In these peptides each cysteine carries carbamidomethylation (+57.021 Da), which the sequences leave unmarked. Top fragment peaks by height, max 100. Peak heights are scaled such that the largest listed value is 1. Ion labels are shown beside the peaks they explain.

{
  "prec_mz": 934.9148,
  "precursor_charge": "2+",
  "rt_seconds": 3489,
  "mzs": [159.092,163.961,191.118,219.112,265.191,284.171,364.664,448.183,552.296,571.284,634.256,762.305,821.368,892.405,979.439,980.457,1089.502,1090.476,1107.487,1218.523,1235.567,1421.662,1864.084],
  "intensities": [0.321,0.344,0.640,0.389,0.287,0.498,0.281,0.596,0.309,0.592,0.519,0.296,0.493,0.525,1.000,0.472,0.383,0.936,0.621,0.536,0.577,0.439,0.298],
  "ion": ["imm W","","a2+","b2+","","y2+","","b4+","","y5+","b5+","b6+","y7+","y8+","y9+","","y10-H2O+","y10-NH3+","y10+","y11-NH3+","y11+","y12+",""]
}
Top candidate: AFNDWQQSASYSEAHK
Reliability: 0.99
Next best: -
Mods: none
Chemical formula: C82H113N23O28
Theoretical neutral mass: 1867.8125 Da
Backbone bonds with an ion: 9 of 15
Protein: ABM domain-containing protein (BATR1942_02675, A0ABM5LUL3)
Residues: 124-139
Taxon: Bacillus atrophaeus
Observed mass: 1867.815 Da
Residues the ladder does not order: A1-F2, N3-D4, S10-Y11, S12-A14, H15-K16

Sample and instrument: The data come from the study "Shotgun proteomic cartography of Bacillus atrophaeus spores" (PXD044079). The biological material was derived from Bacillus atrophaeus ATCC 9372. Recorded for this sample: strain: ATCC 9372; material: spores; extract: SDS-PAGE single band, trypsin digest. The digest was prepared with trypsin. These spectra were measured on Q Exactive HF.